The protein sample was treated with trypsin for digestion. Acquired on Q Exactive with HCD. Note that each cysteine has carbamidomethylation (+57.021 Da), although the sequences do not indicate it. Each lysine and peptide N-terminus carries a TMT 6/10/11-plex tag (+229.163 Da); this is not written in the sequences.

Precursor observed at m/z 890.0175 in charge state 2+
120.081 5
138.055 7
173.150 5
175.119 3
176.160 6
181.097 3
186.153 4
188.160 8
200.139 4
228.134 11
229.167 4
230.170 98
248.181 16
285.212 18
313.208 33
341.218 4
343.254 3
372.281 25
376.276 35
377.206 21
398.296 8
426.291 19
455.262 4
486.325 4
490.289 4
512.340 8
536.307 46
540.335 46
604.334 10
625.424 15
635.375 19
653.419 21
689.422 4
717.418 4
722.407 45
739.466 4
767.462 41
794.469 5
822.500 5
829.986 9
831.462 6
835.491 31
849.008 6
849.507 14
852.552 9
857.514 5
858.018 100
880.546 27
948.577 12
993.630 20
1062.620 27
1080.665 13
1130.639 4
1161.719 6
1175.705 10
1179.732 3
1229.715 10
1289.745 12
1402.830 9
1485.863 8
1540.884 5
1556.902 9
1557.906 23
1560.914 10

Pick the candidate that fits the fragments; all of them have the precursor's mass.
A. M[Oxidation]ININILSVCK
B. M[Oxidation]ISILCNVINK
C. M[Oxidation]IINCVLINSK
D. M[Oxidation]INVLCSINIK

A. Number of matched b and y ions: 15 for A, 5 for B, 7 for C and 7 for D.

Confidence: 99%
Peaks accounted for: 376.276 y1 +K | 536.307 y2 +C | 635.375 y3 +V | 722.407 y4 +S | 835.491 y5 +L | 948.577 y6 +I | 1062.620 y7 +N | 1175.705 y8 +I | 1289.745 y9 +N | 1402.830 y10 +I | 377.206 b1 +M[Oxidation] | 490.289 b2 +I | 604.334 b3 +N | 717.418 b4 +I | 831.462 b5 +N | 426.291 b2-CH4SO | 540.335 b3-CH4SO | 653.419 b4-CH4SO | 767.462 b5-CH4SO | 880.546 b6-CH4SO | 993.630 b7-CH4SO | 1080.665 b8-CH4SO | 1179.732 b9-CH4SO | 689.422 a4 | 858.018 p-CH4SO 2+ | 341.218 internal INI | 455.262 internal ININ | 230.170 tag ion